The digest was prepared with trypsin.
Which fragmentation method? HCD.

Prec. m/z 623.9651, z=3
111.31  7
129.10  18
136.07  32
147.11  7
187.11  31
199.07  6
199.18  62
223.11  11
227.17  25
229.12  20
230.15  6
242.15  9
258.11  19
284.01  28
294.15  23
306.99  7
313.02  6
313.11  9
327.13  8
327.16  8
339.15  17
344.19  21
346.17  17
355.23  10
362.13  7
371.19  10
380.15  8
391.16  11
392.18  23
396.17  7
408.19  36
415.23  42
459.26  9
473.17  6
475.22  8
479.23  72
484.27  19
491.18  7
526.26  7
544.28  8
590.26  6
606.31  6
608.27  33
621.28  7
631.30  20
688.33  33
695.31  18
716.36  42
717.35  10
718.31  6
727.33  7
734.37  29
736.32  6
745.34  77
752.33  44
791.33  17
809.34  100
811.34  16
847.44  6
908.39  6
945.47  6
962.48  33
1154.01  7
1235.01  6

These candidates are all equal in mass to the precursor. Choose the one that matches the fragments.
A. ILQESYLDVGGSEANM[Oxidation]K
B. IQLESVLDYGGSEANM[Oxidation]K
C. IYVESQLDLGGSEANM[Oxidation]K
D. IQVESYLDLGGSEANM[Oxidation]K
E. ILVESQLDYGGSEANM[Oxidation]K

A

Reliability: 0.99
Identified fragments: y1-H2O 129.10, imm(Y) 136.07, y1 147.11, a2 199.18, b2 227.17, int LD 229.12, y2-CH4SO 230.15, int LQ 242.15, int QE 258.11, y2 294.15, y6-H2O(2+) 339.15, y3-CH4SO 344.19, b3 355.23, int ESY-H2O 362.13, int LQE 371.19, int ESY 380.15, y3-NH3 391.16, int YLD 392.18, y8-H2O(2+) 396.17, y3 408.19, y4-CH4SO 415.23, y4 479.23, b4 484.27, y5-H2O 590.26, y5 608.27, y6-CH4SO 631.30, y7-CH4SO 688.33, y6 695.31, b6-H2O 716.36, b6-NH3 717.35, b6 734.37, y8-CH4SO 745.34, y7 752.33, y8-H2O 791.33, y8 809.34, b7 847.44, b8-NH3 945.47, b8 962.48